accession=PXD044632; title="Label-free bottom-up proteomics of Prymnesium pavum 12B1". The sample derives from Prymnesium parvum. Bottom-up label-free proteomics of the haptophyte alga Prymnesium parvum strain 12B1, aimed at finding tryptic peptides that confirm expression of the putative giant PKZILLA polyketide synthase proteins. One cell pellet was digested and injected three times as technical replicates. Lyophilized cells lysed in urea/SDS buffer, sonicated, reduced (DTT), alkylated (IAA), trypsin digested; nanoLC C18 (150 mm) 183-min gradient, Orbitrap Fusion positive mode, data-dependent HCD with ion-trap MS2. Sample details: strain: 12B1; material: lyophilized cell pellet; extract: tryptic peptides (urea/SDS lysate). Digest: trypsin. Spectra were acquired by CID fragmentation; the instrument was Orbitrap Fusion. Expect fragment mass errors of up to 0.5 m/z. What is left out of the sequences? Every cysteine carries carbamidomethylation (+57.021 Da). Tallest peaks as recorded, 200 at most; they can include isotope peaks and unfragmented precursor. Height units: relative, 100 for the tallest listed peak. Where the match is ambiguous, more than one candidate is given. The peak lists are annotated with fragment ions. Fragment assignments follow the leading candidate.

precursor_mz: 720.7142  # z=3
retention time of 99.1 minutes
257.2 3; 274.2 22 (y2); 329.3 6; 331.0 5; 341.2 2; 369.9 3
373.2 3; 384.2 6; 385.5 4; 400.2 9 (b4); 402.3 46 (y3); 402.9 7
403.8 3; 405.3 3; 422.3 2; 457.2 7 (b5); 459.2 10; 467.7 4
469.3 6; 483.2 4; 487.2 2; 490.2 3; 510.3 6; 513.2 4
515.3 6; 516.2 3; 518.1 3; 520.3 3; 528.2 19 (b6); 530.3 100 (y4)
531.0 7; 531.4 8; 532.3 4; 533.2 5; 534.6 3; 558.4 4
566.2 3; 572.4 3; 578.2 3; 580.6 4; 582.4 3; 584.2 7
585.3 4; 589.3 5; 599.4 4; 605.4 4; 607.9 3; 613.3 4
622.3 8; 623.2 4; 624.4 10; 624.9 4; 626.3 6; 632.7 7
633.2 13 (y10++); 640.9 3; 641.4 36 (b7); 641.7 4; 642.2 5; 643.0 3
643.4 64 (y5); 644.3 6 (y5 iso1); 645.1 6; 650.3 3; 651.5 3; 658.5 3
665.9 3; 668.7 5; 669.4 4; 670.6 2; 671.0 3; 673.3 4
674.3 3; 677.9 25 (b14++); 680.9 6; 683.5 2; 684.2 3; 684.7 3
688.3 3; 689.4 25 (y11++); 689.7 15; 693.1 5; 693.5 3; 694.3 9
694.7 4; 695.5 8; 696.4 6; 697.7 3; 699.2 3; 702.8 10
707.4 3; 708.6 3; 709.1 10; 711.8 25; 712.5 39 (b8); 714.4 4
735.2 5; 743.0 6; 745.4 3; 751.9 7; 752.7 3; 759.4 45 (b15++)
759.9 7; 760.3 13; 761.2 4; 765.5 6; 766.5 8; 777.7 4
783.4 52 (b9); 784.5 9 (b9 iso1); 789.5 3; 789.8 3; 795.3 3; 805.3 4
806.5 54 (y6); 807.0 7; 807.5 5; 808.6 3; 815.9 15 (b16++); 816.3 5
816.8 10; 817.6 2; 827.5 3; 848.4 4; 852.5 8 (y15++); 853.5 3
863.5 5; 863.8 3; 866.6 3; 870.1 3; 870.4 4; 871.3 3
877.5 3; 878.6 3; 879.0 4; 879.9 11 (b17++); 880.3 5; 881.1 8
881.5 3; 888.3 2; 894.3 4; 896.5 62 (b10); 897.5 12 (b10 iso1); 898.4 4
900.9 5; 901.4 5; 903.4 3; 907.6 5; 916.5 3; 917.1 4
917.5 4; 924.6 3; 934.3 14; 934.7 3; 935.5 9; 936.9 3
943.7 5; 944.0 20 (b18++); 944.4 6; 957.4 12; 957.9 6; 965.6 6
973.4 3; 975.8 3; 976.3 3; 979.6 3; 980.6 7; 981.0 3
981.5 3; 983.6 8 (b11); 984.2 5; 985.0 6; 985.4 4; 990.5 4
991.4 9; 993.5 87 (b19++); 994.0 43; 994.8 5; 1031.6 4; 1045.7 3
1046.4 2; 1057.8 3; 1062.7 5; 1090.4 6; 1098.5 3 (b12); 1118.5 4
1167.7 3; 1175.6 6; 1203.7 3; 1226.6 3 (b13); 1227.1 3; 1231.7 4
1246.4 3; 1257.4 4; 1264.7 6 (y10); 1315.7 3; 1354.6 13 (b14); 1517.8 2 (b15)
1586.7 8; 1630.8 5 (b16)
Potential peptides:
- ISQAGALAALSDQQYLQQVR, near certain, 99%
Matched intensity: 50%
Bond coverage: 16 of 19
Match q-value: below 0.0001
From protein: Aminotransferase class I/classII large domain-containing protein (AB1Y20_015718, A0AB34JYK1)
Species: Prymnesium parvum
Precursor neutral mass: 2159.121 Da